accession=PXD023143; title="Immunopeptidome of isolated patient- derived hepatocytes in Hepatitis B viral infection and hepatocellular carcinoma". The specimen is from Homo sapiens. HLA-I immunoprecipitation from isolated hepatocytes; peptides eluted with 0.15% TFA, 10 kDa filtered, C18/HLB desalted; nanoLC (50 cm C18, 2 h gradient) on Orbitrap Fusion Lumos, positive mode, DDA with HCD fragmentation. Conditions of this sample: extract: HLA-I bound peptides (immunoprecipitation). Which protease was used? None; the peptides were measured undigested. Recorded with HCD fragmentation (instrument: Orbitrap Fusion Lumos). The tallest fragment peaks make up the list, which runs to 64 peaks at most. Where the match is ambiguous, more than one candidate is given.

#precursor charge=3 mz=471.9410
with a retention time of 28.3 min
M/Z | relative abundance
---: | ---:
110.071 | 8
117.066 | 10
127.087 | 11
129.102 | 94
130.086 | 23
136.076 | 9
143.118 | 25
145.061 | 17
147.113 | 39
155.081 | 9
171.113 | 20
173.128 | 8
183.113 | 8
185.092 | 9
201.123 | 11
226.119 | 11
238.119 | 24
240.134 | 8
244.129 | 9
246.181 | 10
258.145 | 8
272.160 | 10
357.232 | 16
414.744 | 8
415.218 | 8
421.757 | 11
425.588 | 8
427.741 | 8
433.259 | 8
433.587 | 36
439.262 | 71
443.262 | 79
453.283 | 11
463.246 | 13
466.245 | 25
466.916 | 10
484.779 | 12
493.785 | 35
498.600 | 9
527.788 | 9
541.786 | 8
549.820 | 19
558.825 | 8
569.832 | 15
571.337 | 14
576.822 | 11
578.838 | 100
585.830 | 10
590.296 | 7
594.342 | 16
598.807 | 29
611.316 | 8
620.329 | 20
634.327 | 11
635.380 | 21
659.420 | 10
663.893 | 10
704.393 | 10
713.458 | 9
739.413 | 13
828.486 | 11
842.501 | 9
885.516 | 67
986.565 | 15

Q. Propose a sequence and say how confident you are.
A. SGLGLTPEQKQKK [firm]

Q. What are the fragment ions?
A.
ion	m/z
y10++	578.838
y1-H2O	129.102
y7++	443.262
y7	885.516
y1	147.113
y8++	493.785
y1-NH3	130.086
y11++	635.380
b2	145.061
y10-H2O++	569.832
y8	986.565
internal PEQKQK	739.413
y8-H2O++	484.779
y12++	663.893
internal GLT	272.160
a2	117.066
y5	659.420
internal PEQKQ	611.316
b3	258.145
b3-H2O	240.134

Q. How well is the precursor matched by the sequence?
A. The error is +1.7 ppm, given a calculated m/z of 471.9402.

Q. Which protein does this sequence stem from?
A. Apoptosis-inducing factor 1, mitochondrial (AIFM1, O95831), residues 100 to 112.

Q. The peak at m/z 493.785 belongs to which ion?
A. m/z 493.785 is y8++: the last 8 residues (TPEQKQKK), charge 2+.